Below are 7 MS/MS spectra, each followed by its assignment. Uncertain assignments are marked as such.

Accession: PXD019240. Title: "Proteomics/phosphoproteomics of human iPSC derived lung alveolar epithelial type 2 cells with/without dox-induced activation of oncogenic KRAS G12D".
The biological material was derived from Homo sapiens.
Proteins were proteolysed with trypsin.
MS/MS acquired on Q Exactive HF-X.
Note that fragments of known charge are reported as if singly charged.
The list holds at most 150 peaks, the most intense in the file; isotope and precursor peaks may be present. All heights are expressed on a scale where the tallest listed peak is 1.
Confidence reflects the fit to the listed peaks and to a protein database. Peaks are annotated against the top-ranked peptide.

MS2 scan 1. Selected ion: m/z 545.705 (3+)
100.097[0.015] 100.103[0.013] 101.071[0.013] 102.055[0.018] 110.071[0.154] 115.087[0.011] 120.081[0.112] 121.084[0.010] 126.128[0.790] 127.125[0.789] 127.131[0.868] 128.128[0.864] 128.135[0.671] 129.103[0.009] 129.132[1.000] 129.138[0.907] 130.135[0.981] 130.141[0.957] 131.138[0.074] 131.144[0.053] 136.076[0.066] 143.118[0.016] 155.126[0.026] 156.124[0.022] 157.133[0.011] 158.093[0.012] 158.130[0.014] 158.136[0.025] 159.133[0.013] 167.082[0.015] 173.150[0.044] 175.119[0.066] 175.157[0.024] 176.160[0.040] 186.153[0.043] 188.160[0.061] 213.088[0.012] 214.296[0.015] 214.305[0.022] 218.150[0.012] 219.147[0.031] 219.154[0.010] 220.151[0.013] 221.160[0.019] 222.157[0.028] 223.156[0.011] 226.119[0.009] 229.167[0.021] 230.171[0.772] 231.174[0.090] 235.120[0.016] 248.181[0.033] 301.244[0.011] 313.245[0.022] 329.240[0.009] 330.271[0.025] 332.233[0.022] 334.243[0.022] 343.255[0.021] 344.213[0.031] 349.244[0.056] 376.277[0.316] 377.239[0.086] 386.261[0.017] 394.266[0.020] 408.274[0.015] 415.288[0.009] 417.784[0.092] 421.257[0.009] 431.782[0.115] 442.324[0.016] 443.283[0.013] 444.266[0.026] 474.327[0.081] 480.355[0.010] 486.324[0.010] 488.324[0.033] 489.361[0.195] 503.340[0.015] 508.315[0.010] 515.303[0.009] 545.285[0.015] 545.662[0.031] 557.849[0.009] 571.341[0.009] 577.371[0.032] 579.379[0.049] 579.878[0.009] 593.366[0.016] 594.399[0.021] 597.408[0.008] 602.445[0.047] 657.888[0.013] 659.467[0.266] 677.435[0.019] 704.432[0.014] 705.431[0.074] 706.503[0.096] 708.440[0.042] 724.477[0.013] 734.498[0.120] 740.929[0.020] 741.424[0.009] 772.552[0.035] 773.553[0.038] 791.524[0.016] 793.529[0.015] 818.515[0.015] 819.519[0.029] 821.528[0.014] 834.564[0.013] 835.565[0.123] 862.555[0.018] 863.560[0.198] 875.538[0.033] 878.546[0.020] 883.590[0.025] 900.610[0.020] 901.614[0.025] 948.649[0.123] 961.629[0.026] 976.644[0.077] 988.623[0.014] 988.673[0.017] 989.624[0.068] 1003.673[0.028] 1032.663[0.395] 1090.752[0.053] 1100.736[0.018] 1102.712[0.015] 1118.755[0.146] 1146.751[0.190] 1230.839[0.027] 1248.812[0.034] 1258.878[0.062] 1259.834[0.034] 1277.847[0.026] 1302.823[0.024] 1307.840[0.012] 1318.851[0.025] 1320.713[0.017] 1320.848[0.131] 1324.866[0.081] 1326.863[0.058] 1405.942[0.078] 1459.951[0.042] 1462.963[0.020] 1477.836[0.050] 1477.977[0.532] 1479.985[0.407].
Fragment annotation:
ion	m/z
reporter ion	129.132
reporter ion	130.135
reporter ion	130.141
reporter ion	129.138
reporter ion	127.131
reporter ion	128.128
reporter ion	126.128
reporter ion	127.125
cleaved tag	230.171
reporter ion	128.135
b5	1032.663
y1	376.277
b3 M+1	863.560
y2	489.361
a3 M+1	835.565
b3++	431.782
imm F	120.081
cleaved tag M+1	231.174
reporter ion	131.138
b2-H2O++	349.244
reporter ion	131.144
y3	602.445
y5 M+1	773.553
y5	772.552
b4	961.629
b3	862.555
a3	834.564
imm Q	101.071
imm F M+1	121.084
Possible identities: {"[TMT6plex]-QK[TMT6plex]FVALLK[TMT6plex] at M+1": "95%"}
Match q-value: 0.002; From protein: Phosphofurin acidic cluster sorting protein 1 (PACS1, Q6VY07)

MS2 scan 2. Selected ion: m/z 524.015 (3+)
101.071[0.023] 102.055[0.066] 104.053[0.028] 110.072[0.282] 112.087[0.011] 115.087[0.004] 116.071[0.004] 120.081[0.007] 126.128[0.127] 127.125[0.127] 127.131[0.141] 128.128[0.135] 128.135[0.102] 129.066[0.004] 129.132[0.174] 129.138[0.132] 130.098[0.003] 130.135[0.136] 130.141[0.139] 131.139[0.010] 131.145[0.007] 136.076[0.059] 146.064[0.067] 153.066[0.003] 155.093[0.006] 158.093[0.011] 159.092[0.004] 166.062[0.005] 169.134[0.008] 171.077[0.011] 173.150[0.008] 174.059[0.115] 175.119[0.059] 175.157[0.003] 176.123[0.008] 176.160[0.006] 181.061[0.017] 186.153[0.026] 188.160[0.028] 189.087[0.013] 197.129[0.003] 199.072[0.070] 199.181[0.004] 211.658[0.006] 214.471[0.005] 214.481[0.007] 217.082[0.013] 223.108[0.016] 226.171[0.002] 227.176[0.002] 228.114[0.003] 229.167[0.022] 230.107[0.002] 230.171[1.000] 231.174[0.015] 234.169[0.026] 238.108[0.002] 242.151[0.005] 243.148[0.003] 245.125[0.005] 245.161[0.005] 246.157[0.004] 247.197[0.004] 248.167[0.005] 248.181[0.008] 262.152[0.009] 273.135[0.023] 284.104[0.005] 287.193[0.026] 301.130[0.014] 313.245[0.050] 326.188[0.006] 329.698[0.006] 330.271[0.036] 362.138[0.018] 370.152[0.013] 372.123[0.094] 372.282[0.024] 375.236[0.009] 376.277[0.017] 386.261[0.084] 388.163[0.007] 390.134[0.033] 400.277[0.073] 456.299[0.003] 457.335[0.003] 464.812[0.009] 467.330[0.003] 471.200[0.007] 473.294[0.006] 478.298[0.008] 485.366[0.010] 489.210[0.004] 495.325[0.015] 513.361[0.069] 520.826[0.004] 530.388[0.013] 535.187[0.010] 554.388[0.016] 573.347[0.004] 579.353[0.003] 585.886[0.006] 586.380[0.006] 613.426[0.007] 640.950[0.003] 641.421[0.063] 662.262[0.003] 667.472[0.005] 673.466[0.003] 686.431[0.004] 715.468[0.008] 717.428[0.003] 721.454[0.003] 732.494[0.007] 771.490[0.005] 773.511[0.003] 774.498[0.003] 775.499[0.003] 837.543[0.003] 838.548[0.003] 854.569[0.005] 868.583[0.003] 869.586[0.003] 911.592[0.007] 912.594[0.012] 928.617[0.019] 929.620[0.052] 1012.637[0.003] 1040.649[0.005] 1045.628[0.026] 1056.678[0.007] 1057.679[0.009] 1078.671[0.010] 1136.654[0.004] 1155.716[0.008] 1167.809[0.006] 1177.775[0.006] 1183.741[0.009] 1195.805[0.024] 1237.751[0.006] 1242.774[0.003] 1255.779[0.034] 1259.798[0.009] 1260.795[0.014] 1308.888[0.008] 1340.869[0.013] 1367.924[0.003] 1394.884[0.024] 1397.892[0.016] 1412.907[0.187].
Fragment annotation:
ion	m/z
cleaved tag	230.171
reporter ion	129.132
reporter ion	127.131
reporter ion	130.141
reporter ion	130.135
reporter ion	128.128
reporter ion	129.138
reporter ion	126.128
reporter ion	127.125
reporter ion	128.135
b2	400.277
b3	513.361
b4	641.421
y1	175.119
y6 M+1	929.620
b1	287.193
a2	372.282
imm Q	101.071
y6	928.617
cleaved tag M+1	231.174
y6-NH3 M+1	912.594
y1-NH3	158.093
imm R-NH3	112.087
reporter ion	131.139
a3	485.366
y3	375.236
y7 M+1	1057.679
y2	262.152
y6++	464.812
y4-NH3	715.468
y1 M+1	176.123
y6-NH3	911.592
y4	732.494
reporter ion	131.145
a4	613.426
y7	1056.678
b7-NH3	1177.775
y2-NH3	245.125
b6 M+1	838.548
y6-NH3++	456.299
b5-NH3	721.454
b6	837.543
Possible identities: {"[TMT6plex]-GLLQPVK[TMT6plex]LSR at M+1": "75%"}

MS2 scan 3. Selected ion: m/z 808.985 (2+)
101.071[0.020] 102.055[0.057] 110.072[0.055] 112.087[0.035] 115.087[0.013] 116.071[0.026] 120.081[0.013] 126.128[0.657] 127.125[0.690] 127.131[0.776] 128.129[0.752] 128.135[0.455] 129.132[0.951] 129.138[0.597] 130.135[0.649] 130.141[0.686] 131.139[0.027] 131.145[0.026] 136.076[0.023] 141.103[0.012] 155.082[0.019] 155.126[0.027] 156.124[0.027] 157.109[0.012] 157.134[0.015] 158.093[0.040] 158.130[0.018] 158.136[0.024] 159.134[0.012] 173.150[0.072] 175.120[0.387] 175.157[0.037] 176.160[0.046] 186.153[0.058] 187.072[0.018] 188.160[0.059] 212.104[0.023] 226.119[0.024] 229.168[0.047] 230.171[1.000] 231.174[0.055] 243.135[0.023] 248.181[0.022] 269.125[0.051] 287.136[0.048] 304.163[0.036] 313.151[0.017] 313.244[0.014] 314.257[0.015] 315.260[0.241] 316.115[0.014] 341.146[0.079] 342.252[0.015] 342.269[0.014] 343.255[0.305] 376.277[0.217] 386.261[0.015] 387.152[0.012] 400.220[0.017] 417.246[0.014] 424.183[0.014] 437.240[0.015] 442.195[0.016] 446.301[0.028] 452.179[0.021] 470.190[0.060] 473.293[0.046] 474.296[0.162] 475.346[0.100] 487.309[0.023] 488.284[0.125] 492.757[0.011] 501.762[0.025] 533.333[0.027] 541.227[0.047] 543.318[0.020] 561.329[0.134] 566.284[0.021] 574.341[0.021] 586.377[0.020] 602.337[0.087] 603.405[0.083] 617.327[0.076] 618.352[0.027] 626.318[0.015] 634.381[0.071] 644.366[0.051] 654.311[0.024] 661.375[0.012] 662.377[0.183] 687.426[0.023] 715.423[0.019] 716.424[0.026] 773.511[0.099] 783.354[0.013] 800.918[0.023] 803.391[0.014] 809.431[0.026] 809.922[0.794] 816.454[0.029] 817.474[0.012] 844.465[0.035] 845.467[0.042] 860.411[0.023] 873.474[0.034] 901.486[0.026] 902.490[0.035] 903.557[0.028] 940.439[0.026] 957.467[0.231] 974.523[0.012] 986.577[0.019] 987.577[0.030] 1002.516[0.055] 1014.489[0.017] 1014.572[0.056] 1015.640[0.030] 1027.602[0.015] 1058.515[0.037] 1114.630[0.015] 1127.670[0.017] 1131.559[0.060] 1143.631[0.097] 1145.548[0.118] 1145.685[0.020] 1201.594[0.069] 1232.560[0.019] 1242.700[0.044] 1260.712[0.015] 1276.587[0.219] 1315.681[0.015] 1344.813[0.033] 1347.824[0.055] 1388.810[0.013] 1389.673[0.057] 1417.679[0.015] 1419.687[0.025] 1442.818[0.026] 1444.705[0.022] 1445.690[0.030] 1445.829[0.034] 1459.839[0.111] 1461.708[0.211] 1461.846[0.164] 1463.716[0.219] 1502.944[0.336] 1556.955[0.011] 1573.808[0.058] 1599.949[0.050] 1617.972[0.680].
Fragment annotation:
ion	m/z
cleaved tag	230.171
reporter ion	129.132
reporter ion	127.131
reporter ion	128.129
reporter ion	127.125
reporter ion	130.141
reporter ion	126.128
reporter ion	130.135
reporter ion	129.138
reporter ion	128.135
y1	376.277
y2	475.346
y5	773.511
b3	602.337
y3	603.405
imm E	102.055
b7	1014.572
cleaved tag M+1	231.174
b2	473.293
b5	844.465
y7	1015.640
reporter ion	131.139
b6	901.486
reporter ion	131.145
a4	687.426
a3	574.341
y3-NH3	586.377
imm Q	101.071
b4	715.423
a7	986.577
Possible identities: {"DK[TMT6plex]ELEGLQVK[TMT6plex]": "90%"}
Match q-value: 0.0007; From protein: Alpha-taxilin (TXLNA, P40222)

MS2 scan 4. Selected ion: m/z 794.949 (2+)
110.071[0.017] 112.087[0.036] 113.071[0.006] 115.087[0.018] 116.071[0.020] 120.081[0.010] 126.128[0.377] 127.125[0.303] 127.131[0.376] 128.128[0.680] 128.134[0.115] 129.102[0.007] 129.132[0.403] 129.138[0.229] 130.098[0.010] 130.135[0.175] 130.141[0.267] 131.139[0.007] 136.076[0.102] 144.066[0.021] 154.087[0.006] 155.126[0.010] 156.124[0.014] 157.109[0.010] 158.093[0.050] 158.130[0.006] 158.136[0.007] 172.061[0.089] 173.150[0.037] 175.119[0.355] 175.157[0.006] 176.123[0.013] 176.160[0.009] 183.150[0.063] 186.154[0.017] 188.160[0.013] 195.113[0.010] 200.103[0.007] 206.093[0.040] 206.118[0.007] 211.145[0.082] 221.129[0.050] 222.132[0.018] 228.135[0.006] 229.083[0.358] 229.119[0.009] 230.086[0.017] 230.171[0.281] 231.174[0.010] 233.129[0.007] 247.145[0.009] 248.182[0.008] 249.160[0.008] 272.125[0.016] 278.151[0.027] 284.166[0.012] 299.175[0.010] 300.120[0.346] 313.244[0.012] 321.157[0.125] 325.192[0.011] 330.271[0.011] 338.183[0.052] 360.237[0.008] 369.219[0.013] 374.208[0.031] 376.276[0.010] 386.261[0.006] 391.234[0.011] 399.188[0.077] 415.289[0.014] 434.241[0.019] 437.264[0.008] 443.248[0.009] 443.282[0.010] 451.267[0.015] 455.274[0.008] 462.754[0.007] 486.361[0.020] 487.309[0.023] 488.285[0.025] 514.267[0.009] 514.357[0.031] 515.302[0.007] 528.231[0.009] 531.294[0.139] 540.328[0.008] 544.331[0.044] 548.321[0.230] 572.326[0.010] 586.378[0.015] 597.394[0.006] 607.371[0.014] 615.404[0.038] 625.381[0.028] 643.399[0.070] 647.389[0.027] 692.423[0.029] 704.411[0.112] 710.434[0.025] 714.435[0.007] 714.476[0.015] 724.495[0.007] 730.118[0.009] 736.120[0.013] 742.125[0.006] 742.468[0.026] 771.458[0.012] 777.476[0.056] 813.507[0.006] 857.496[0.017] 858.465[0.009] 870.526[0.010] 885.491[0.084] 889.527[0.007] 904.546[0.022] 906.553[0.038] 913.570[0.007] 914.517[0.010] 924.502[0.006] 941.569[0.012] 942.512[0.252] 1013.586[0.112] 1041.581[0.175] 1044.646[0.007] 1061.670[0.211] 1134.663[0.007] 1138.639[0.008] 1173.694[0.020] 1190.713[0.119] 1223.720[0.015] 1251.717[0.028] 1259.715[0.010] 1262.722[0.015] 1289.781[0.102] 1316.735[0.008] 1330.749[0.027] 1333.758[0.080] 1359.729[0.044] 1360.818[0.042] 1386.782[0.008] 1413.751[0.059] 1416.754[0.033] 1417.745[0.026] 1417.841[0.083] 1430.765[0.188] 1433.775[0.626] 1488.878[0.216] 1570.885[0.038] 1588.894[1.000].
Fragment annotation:
ion	m/z
p	1588.894
reporter ion	128.128
reporter ion	129.132
reporter ion	126.128
reporter ion	127.131
y1	175.119
reporter ion	127.125
cleaved tag	230.171
reporter ion	130.141
b7	942.512
y4	548.321
reporter ion	129.138
reporter ion	130.135
b8	1041.581
y2-NH3	321.157
reporter ion	128.134
y6	704.411
a8	1013.586
imm Y	136.076
b6	885.491
y2	338.183
y1-NH3	158.093
imm R-NH3	112.087
int PLY	374.208
b10	1251.717
y5	647.389
y3-NH3	434.241
a6	857.496
y3	451.267
a10	1223.720
y1 M+1	176.123
y1-H2O	157.109
cleaved tag M+1	231.174
a7	914.517
b6++	443.248
b9	1138.639
reporter ion	131.139
b7-H2O++	462.754
b7-H2O	924.502
int GAV	228.135
Possible identities: {"[TMT6plex]-AGAVEK[Succinyl]GVPLYR": "85%"}
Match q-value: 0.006; From protein: Alpha-enolase (ENO1, P06733)

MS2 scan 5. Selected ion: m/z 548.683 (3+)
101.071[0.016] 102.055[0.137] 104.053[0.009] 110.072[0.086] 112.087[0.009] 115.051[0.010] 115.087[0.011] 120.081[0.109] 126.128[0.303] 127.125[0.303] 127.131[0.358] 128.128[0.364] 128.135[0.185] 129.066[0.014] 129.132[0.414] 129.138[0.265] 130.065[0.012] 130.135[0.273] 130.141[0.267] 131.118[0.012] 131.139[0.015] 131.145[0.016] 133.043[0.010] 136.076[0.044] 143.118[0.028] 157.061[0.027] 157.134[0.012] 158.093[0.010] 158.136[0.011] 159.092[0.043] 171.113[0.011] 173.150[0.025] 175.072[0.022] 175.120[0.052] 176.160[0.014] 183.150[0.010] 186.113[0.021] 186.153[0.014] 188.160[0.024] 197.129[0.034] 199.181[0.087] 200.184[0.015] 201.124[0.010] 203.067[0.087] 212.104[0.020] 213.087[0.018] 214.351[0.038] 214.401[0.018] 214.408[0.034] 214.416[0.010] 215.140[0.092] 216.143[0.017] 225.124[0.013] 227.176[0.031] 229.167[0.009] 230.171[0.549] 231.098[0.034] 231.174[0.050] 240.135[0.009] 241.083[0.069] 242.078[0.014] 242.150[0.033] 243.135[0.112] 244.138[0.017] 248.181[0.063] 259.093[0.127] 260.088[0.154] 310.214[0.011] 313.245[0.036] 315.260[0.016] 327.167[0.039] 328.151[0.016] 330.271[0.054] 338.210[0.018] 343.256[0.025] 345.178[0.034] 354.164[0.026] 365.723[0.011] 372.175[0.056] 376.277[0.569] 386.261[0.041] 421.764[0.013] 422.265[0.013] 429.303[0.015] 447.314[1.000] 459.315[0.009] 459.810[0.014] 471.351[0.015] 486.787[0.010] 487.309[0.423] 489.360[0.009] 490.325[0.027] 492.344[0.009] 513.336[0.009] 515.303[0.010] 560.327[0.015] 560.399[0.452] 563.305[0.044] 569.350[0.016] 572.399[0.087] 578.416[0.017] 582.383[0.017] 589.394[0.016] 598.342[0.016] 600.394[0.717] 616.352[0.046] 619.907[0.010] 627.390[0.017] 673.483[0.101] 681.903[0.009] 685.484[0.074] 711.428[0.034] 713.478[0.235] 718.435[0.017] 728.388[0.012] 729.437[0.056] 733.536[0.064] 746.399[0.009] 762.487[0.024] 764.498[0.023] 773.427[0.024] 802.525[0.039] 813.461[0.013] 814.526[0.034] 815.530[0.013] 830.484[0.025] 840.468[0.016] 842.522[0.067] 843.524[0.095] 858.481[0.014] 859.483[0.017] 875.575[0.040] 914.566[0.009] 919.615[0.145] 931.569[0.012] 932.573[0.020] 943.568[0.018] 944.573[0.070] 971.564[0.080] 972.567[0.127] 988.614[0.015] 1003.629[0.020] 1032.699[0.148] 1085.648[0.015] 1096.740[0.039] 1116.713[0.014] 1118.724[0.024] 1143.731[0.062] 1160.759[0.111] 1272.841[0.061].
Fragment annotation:
ion	m/z
y2	447.314
b3	600.394
y1	376.277
cleaved tag	230.171
y3	560.399
b2	487.309
reporter ion	129.132
reporter ion	128.128
reporter ion	127.131
reporter ion	126.128
reporter ion	127.125
reporter ion	130.135
reporter ion	130.141
reporter ion	129.138
b4	713.478
reporter ion	128.135
imm E	102.055
int EE	259.093
int EL	243.135
y4	673.483
int EL-CO	215.140
a3	572.399
int LI-CO	199.181
b6	971.564
a4	685.484
int EE-H2O	241.083
b5	842.522
int IEE	372.175
a1	330.271
cleaved tag M+1	231.174
y5	802.525
int EE-CO	231.098
a5	814.526
int LI	227.176
int IEE-H2O	354.164
a6	943.568
b3-H2O	582.383
int EL M+1	244.138
int EL-CO M+1	216.143
reporter ion	131.145
y2-H2O	429.303
int LI-CO M+1	200.184
reporter ion	131.139
a5 M+1	815.530
b5++ M+1	422.265
int EL-H2O	225.124
b5++	421.764
y6	931.569
a2	459.315
Possible identities: {"K[TMT6plex]ELIEELIAK[TMT6plex]": "99%"}
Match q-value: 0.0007; From protein: Nucleolar protein 14 (NOP14, P78316)

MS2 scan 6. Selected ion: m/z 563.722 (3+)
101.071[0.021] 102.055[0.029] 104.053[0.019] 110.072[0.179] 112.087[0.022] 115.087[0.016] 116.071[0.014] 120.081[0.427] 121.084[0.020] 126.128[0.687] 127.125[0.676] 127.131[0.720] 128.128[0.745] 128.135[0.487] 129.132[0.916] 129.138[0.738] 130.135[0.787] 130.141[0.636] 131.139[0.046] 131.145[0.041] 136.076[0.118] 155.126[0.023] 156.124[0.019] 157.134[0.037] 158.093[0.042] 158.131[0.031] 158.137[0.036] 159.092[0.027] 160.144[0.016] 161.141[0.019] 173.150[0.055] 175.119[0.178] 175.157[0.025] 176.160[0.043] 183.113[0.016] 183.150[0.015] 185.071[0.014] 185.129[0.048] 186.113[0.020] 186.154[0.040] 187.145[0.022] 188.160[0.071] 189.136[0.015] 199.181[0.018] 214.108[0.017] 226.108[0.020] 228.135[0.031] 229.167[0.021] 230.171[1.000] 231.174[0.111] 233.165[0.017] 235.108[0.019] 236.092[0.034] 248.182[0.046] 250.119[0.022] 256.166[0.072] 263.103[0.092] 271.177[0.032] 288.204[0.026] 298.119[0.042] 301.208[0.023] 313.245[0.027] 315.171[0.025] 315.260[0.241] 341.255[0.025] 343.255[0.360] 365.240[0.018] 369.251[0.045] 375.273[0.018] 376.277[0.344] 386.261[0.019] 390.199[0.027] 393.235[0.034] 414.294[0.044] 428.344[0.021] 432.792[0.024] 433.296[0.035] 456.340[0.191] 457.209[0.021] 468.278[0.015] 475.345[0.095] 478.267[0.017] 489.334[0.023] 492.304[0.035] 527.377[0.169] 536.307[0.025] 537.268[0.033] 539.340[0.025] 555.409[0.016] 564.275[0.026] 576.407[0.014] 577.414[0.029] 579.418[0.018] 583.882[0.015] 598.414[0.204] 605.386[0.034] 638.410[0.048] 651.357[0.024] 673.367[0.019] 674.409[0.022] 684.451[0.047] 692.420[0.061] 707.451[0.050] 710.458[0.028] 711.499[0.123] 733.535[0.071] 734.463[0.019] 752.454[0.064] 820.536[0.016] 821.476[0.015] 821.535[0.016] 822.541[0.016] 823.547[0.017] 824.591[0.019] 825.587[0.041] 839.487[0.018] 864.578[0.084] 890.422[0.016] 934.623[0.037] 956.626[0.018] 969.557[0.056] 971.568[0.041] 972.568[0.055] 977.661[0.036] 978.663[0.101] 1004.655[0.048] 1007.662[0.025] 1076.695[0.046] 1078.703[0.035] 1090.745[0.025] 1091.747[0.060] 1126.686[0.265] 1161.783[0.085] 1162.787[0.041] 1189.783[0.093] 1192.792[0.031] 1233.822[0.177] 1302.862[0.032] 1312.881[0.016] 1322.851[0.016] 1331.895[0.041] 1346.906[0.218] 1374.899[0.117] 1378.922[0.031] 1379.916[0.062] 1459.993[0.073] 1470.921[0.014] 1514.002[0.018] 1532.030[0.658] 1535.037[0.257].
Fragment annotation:
ion	m/z
cleaved tag	230.171
reporter ion	129.132
reporter ion	130.135
reporter ion	128.128
reporter ion	129.138
reporter ion	127.131
reporter ion	126.128
reporter ion	127.125
reporter ion	130.141
reporter ion	128.135
b1	343.255
y1	376.277
a1	315.260
b4	598.414
b2	456.340
b3	527.377
b5	711.499
cleaved tag M+1	231.174
y4 M+1	978.663
y6	1161.783
y3	864.578
int LAA	256.166
y2	733.535
y5 M+1	1091.747
reporter ion	131.139
int LAAI	369.251
reporter ion	131.145
b6 M+1	825.587
y6 M+1	1162.787
y4	977.661
y3++ M+1	433.296
y5	1090.745
y3++	432.792
y4++	489.334
a2	428.344
imm M	104.053
b6	824.591
b8	1312.881
Possible identities: {"[TMT6plex]-ILAAIIMK[TMT6plex]K[TMT6plex] at M+1": "99%"}
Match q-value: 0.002; From protein: Double-stranded RNA-specific adenosine deaminase (ADAR, P55265)

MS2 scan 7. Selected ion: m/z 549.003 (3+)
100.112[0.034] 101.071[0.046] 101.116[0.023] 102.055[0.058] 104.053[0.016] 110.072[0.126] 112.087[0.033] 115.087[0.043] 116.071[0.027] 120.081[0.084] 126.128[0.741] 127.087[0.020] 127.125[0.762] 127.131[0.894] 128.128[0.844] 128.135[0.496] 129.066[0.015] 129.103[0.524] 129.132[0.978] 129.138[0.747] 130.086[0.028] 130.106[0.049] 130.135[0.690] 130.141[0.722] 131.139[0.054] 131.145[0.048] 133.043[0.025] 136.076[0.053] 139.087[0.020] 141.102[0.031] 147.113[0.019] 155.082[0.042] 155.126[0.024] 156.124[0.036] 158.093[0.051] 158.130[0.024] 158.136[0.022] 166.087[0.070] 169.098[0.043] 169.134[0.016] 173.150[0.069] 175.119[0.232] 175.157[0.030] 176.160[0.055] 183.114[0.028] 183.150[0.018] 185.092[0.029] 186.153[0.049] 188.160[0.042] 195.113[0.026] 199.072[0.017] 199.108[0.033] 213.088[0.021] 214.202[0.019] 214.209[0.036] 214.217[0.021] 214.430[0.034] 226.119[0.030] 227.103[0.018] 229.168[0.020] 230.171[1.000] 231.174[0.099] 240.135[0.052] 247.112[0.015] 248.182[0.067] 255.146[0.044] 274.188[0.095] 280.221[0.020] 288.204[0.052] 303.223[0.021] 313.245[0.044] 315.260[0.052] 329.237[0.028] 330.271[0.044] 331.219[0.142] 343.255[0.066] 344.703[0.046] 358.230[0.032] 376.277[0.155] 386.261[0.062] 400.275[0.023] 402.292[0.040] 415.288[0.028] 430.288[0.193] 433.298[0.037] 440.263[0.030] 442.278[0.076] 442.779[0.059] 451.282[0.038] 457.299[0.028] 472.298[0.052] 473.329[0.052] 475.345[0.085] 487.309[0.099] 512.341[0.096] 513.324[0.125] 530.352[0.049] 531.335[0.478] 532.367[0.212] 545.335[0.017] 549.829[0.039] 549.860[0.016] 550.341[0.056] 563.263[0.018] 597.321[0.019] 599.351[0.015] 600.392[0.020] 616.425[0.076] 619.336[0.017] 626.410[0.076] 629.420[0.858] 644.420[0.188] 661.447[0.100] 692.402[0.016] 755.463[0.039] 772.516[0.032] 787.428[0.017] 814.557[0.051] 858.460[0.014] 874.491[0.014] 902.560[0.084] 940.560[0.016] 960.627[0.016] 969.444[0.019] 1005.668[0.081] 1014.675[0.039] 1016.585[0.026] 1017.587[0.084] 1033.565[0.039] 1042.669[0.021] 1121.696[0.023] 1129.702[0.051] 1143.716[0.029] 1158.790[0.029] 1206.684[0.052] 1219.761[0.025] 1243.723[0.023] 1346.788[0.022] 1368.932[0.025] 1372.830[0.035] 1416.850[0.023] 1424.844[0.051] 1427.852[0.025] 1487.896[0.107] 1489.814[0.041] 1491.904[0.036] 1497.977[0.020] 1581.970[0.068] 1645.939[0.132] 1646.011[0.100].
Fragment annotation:
ion	m/z
cleaved tag	230.171
reporter ion	129.132
reporter ion	127.131
y4	629.420
reporter ion	128.128
reporter ion	127.125
reporter ion	129.138
reporter ion	126.128
reporter ion	130.141
reporter ion	130.135
reporter ion	128.135
y3	532.367
cleaved tag M+1	231.174
y2	475.345
b6-H2O++	442.278
b6-H2O++ M+1	442.779
imm E	102.055
reporter ion	131.139
reporter ion	131.145
b10-H2O++	755.463
b6++	451.282
b5	772.516
b2-H2O	183.114
b7	1016.585
y9-NH3	1427.852
Possible identities: {"TVTLK[TMT6plex]EDPGK[TMT6plex]V": "98%"}
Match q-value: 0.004; From protein: Glutamine--tRNA ligase (QARS1, P47897)